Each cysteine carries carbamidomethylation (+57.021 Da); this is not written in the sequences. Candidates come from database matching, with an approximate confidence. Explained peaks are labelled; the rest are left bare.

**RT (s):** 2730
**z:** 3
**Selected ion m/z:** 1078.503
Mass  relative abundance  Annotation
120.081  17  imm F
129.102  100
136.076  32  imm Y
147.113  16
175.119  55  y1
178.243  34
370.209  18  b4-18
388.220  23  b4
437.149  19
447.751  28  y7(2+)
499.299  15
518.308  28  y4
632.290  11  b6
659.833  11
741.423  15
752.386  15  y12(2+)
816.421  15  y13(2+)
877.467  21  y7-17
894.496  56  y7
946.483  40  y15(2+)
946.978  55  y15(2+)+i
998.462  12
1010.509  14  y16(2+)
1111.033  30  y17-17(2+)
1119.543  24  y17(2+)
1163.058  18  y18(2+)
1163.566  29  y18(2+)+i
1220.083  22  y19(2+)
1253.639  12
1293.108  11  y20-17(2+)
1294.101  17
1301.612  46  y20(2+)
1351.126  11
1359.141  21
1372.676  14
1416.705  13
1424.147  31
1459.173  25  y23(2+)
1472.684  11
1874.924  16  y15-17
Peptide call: TSKAEDYNSW[Dioxidation]QPYQAYFLDGRYPFVR
Match probability: 90%
PTMs: dioxidation on W10; Monoisotopic mass: 3232.4890 Da; Cleavages seen: 13 of 25; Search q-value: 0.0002

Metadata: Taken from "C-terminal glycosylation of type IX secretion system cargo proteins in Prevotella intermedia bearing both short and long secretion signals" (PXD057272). The sample is from Prevotella intermedia ATCC 25611 = DSM 20706. Sample conditions: strain: ATCC 25611; medium: brain-heart infusion and tryptic soy broth with hemin, vitamin K and cysteine; time: 24 h growth. Cleavage enzyme: trypsin. MS instrument: Orbitrap Fusion Lumos.